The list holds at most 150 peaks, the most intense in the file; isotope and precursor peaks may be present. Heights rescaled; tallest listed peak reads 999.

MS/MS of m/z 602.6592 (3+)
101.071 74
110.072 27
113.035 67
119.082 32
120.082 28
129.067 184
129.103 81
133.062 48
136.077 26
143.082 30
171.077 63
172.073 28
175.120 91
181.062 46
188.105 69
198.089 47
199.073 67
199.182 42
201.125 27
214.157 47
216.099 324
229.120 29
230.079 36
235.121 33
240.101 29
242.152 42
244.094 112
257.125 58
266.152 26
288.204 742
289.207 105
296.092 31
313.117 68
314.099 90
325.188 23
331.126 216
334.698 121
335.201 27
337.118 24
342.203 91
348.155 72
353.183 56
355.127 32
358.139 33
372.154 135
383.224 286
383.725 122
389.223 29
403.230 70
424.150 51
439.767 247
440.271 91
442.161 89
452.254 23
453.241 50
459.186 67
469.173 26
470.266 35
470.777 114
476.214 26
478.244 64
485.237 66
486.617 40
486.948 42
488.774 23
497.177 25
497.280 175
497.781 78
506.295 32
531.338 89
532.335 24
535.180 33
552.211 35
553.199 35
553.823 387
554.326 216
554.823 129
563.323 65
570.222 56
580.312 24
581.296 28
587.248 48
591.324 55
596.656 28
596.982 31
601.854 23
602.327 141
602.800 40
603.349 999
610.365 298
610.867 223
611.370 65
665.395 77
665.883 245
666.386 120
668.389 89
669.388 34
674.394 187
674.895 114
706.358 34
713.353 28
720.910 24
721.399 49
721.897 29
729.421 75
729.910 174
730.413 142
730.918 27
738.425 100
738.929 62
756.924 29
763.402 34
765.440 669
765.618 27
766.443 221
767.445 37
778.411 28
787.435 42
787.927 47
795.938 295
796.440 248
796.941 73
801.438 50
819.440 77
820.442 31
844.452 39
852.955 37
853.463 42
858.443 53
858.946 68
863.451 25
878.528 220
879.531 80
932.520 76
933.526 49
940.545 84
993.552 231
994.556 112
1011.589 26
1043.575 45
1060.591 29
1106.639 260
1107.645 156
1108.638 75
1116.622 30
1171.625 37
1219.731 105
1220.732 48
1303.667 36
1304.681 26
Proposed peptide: TNDQQILDLPHKDLR
How sure: firm
Could also be: none
Monoisotopic mass: 1804.9432 Da; Precursor error: +7.0 ppm; Backbone bonds with an ion: 13 of 14; Measured neutral mass: 1804.956 Da; Peptide ends: one end was not made by the enzyme; Order not shown by the fragments: H11-K12
Peak identities: 288.20 y2, 765.44 y6, 553.82 y9(2+), 216.10 b2, 610.37 y10(2+), 795.94 y13(2+), 383.22 y6(2+), 1106.64 y9, 796.44 y13(2+) iso1, 439.77 y7(2+), 665.88 y11-17(2+), 993.55 y8, 610.87 y10(2+) iso1, 766.44 y6 iso1, 878.53 y7, 554.33 y9(2+) iso1, 331.13 b3, 674.39 y11(2+), 497.28 y8(2+), 729.91 y12-17(2+), 1107.65 y9 iso1, 730.41 y12-17(2+) iso1, 372.15 internal DQQ, 554.82 y9(2+) iso2, 383.73 y6(2+) iso1, 334.70 y5(2+), 666.39 y11-17(2+) iso1, 674.90 y11(2+) iso1, 994.56 y8 iso1, 244.09 internal DQ, 289.21 y2 iso1, 1219.73 y10, 738.43 y12(2+), 342.20 internal ILD, 440.27 y7(2+) iso1, 175.12 y1, 314.10 b3-17, 668.39 y5, 442.16 b4-17, 879.53 y7 iso1, 497.78 y8(2+) iso1, 665.40 y11-18(2+), 729.42 y12-18(2+), 101.07 imm(Q), 796.94 y13(2+) iso2, 403.23 y3, 188.11 a2, 313.12 b3-18, 199.07 b2-17, 459.19 b4, 485.24 internal DQQI, 611.37 y10(2+) iso2, 478.24 internal PHKD, 738.93 y12(2+) iso1, 257.13 internal QQ, 570.22 b5-17, 591.32 internal PHKDL, 587.25 b5, 1220.73 y10 iso1, 198.09 b2-18, 214.16 internal QI-28, 853.46 y14(2+) iso1, 242.15 internal QI, 844.45 y14-17(2+), 767.45 y6 iso2, 852.96 y14(2+), 230.08 internal ND, 470.27 internal QILD, 669.39 y5 iso1, 358.14 internal NDQ, 235.12 internal PH, 596.98 precursor-17(3+), 229.12 internal LD, 596.66 precursor-18(3+), 335.20 y5(2+) iso1, 730.92 y12-17(2+) iso2, 201.13 internal LD-28, 110.07 imm(H)

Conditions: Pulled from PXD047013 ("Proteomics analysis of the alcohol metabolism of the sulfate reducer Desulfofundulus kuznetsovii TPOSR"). Taxonomy: Desulfofundulus sp. TPOSR. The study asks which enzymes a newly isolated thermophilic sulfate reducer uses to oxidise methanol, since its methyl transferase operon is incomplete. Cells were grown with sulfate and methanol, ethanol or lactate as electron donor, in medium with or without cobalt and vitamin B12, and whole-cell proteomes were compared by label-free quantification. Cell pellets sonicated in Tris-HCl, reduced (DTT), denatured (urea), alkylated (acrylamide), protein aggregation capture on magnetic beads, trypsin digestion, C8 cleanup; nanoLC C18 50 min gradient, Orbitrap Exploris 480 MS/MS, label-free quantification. Conditions of this sample: strain: TPOSR (DSM 110707); genome: GCF_011393055.1; material: cells; treatment: methanol (20 mM) as electron donor; time: mid-exponential phase. The peptides result from digestion with trypsin. Acquired on Orbitrap Exploris 480 with HCD.